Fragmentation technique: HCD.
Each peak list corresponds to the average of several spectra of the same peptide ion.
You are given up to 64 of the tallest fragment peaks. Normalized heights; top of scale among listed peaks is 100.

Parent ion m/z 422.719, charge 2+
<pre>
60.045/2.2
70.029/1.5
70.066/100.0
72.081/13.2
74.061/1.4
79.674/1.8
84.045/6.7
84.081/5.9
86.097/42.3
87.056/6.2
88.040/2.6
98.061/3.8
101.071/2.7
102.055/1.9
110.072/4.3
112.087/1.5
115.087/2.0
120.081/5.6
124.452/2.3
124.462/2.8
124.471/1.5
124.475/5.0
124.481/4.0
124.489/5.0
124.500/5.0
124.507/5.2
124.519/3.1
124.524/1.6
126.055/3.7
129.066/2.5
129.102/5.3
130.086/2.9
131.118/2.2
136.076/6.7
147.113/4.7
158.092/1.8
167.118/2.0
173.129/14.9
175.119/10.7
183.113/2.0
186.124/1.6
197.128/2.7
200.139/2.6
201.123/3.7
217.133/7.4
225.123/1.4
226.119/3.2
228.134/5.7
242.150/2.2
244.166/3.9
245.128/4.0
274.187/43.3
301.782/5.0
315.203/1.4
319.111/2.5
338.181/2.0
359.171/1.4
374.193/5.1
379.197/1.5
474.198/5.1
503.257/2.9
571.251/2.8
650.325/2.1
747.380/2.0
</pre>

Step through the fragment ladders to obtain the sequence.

The precursor m/z of 422.719 at charge 2+ translates to a neutral mass of 843.423 Da.

y ions read from the C-terminal end; the starting point is water plus a proton (19.018):
y1 175.119: +156.101 = R
y2 274.187: +99.068 = V
y4 503.257: +229.070 = a gap that may be D + N (this step gives no order)
y5 650.325: +147.068 = F
y6 747.380: +97.055 = P
From the final y ion to the full peptide (MH+): 97.05 = P

So far the sequence reads PPF{229.070}VR, with masses in place of the unread parts.

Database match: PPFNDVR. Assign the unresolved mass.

ND accounts for the 229.070 gap (calc. 229.070).
Its calculated mass is 843.424 Da, and the precursor gives 843.423.

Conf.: very high
Interpreted peaks:
ion	m/z
imm. P	70.07
imm. V	72.08
imm. N	87.06
imm. D	88.04
imm. R-NH3	112.09
imm. F	120.08
y1-NH3	158.09
a2	167.12
y1	175.12
int(PF-CO)	217.13
int(PF)	245.13
y2	274.19
int(PFN)	359.17
y6++	374.19
int(PFND)	474.20
y4	503.26
b5	571.25
y5	650.33
y6	747.38